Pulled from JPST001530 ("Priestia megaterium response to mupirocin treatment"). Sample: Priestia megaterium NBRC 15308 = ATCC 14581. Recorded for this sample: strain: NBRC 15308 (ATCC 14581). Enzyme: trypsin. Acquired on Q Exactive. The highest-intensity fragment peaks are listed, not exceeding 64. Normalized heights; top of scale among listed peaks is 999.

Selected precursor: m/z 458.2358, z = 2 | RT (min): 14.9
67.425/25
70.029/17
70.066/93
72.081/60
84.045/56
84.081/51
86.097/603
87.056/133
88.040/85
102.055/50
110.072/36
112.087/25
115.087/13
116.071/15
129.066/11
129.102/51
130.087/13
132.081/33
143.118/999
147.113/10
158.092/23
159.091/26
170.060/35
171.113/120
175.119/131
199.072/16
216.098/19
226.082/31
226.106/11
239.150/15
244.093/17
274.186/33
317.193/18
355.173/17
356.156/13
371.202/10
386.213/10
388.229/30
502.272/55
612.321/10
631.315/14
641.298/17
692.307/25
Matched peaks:
y1 +R	175.119
y2 +V	274.186
y3 +N	388.229
y4 +N	502.272
y5 +E	631.315
b2 +GL	171.113
y1-NH3	158.092
y3-NH3	371.202
a2	143.118
internal NE-CO	216.098
internal NE-H2O	226.082
internal NE	244.093
immonium V	72.081
immonium E-H2O	84.045
immonium L/I	86.097
immonium N	87.056
immonium E	102.055
immonium R-NH3	112.087
Ranking: {"GLNENNVR": "99%"}
Mods: none
Molecular formula: C36H62N14O14
Precursor error: +0.1 ppm
Cleavages seen: 6 of 7
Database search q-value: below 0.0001
Observed mass: 914.457 Da
Order taken from the database: G1-L2